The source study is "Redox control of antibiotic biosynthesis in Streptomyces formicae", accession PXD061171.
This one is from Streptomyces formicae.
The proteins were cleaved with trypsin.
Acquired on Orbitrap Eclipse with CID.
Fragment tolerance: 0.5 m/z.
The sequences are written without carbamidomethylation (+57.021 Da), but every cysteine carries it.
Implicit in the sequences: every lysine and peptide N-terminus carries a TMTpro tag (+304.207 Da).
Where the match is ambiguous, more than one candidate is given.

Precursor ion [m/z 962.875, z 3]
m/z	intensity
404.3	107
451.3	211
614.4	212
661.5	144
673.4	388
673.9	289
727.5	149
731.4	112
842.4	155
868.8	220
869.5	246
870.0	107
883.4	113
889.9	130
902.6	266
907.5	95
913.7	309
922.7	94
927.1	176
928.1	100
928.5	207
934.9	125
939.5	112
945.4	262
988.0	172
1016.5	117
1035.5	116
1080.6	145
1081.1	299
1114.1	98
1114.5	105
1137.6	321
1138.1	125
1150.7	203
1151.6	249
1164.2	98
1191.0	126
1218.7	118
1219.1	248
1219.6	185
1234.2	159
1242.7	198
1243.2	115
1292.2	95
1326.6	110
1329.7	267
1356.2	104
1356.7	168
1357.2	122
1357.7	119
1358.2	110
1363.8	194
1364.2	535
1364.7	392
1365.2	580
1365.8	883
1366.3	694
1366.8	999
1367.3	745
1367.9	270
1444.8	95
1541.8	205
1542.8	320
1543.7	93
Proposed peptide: VQEFVQDLYDKGEIYK, probability 0.99
Mods: only the fixed ones; Calculated monoisotopic mass: 2885.5996 Da; Protein's organism: Streptomyces formicae; Order not shown by the fragments: Q2-E3, F4-V5, L8-D10
Peak assignments: 404.3 b1, 451.3 y1, 614.4 y2, 661.5 b3, 673.4 y6^2, 727.5 y3, 869.5 y9^2, 907.5 b5, 913.7 y5, 988.0 b11^2, 1016.5 b12^2, 1035.5 b6, 1080.6 b13^2, 1114.1 y13^2, 1137.6 b14^2, 1150.7 b7, 1219.1 b15^2, 1242.7 y15^2, 1541.8 b10